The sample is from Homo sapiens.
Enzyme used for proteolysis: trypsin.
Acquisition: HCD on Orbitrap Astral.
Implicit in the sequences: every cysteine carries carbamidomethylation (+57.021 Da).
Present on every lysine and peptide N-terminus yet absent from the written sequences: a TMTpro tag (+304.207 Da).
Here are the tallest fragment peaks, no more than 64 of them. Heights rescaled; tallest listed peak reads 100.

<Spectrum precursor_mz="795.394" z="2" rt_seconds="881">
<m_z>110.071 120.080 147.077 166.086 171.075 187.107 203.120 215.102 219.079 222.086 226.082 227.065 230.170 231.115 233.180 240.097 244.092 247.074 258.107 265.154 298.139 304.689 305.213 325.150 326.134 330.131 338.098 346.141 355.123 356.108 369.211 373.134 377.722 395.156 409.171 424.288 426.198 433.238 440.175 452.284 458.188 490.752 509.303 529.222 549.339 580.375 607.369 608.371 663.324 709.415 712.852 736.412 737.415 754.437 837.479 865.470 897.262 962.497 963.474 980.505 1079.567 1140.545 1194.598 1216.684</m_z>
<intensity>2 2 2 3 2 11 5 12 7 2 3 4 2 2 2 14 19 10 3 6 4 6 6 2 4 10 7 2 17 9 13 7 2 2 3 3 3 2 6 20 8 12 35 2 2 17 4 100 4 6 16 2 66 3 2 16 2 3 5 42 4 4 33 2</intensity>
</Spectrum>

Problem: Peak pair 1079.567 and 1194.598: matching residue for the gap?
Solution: Subtraction gives 115.031, which matches the residue mass of aspartate (D) (115.027).

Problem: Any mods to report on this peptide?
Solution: No, nothing to report.

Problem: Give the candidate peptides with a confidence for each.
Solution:
1. FGVEQDVDMVF | 0.99

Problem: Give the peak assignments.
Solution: 166.086 y1 | 265.154 y2 | 452.284 b1 | 509.303 b2 | 608.371 b3 | 737.415 b4 | 865.470 b5 | 980.505 b6 | 1079.567 b7 | 1194.598 b8 | 962.497 b6-H2O | 963.474 b6-NH3 | 424.288 a1 | 580.375 a3 | 709.415 a4 | 837.479 a5 | 187.107 internal-DV-CO | 203.120 internal-MV-CO | 215.102 internal-DV | 219.079 internal-DM-CO | 231.115 internal-MV | 240.097 internal-EQ-H2O | 244.092 internal-QD | 247.074 internal-DM | 258.107 internal-EQ | 330.131 internal-DVD | 346.141 internal-VDM | 355.123 internal-EQD-H2O | 373.134 internal-EQD | 458.188 internal-QDVD | 120.080 immonium F | 305.213 cleaved tag

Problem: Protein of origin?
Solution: Pyruvate kinase PKM (PKM, P14618), residues 231 to 241.

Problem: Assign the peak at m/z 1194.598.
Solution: The peak at m/z 1194.598 is assigned to b8, which represents the first 8 residues (FGVEQDVD), charge 1+.